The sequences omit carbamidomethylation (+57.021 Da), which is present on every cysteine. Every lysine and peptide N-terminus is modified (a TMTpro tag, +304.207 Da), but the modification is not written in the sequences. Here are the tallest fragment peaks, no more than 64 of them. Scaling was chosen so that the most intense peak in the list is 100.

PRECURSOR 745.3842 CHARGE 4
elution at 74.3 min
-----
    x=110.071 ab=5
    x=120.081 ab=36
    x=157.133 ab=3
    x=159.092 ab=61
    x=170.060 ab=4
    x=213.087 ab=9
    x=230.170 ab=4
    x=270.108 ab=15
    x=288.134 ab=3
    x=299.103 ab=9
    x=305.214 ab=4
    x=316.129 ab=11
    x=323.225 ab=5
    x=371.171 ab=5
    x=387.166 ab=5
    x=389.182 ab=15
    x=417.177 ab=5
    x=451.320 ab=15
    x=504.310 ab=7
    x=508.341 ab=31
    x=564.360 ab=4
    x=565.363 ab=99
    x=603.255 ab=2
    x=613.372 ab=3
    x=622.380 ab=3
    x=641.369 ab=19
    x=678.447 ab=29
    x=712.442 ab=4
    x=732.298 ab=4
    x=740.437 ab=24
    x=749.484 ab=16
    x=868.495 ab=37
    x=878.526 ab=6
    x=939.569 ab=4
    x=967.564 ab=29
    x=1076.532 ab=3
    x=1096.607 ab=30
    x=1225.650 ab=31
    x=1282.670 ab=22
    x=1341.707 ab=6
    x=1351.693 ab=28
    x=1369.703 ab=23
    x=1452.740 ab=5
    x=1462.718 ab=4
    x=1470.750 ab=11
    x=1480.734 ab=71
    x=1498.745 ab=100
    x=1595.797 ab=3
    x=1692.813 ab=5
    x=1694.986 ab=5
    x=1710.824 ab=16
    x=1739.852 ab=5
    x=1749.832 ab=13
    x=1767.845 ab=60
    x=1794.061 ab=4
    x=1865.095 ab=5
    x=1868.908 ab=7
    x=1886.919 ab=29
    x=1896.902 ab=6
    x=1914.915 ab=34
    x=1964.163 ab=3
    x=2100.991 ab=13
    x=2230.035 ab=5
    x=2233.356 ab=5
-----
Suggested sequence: AQHVQVEEGSEPDGFWEALGGK [firm]
Share of listed intensity explained: 91%
Backbone bonds with an ion: 20 of 21
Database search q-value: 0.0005
Taxon: Rattus norvegicus
Measured neutral mass: 2977.508 Da
Fragment assignments:
-----
    x=110.071 ab=5 id=imm(H)
    x=120.081 ab=36 id=imm(F)
    x=157.133 ab=3 id=unknown
    x=159.092 ab=61 id=imm(W)
    x=170.060 ab=4 id=unknown
    x=213.087 ab=9 id=int PD
    x=230.170 ab=4 id=unknown
    x=270.108 ab=15 id=int PDG
    x=288.134 ab=3 id=int WE-CO
    x=299.103 ab=9 id=unknown
    x=305.214 ab=4 id=whole tag
    x=316.129 ab=11 id=int WE
    x=323.225 ab=5 id=unknown
    x=371.171 ab=5 id=unknown
    x=387.166 ab=5 id=int WEA
    x=389.182 ab=15 id=unknown
    x=417.177 ab=5 id=int PDGF
    x=451.320 ab=15 id=y1
    x=504.310 ab=7 id=b2
    x=508.341 ab=31 id=y2
    x=564.360 ab=4 id=unknown
    x=565.363 ab=99 id=y3
    x=603.255 ab=2 id=int PDGFW
    x=613.372 ab=3 id=a3
    x=622.380 ab=3 id=unknown
    x=641.369 ab=19 id=b3
    x=678.447 ab=29 id=y4
    x=712.442 ab=4 id=a4
    x=732.298 ab=4 id=int PDGFWE
    x=740.437 ab=24 id=b4
    x=749.484 ab=16 id=y5
    x=868.495 ab=37 id=b5
    x=878.526 ab=6 id=y6
    x=939.569 ab=4 id=a6
    x=967.564 ab=29 id=b6
    x=1076.532 ab=3 id=unknown
    x=1096.607 ab=30 id=b7
    x=1225.650 ab=31 id=b8
    x=1282.670 ab=22 id=b9
    x=1341.707 ab=6 id=a10
    x=1351.693 ab=28 id=b10-H2O
    x=1369.703 ab=23 id=b10
    x=1452.740 ab=5 id=unknown
    x=1462.718 ab=4 id=unknown
    x=1470.750 ab=11 id=a11
    x=1480.734 ab=71 id=b11-H2O
    x=1498.745 ab=100 id=b11
    x=1595.797 ab=3 id=b12
    x=1692.813 ab=5 id=b13-H2O
    x=1694.986 ab=5 id=unknown
    x=1710.824 ab=16 id=b13
    x=1739.852 ab=5 id=a14
    x=1749.832 ab=13 id=b14-H2O
    x=1767.845 ab=60 id=b14
    x=1794.061 ab=4 id=unknown
    x=1865.095 ab=5 id=unknown
    x=1868.908 ab=7 id=unknown
    x=1886.919 ab=29 id=a15
    x=1896.902 ab=6 id=b15-H2O
    x=1914.915 ab=34 id=b15
    x=1964.163 ab=3 id=unknown
    x=2100.991 ab=13 id=b16
    x=2230.035 ab=5 id=b17
    x=2233.356 ab=5 id=unknown
-----

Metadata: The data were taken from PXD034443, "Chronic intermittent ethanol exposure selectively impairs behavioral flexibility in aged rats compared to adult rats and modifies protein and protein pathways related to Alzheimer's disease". Sample: Rattus norvegicus. The sample: material: hippocampus; time: aged (70 weeks old at start); tmt mix: ethanol gavage and water gavage rats; fraction: 19. Digested with trypsin. The experiment used Q Exactive HF as its mass spectrometer.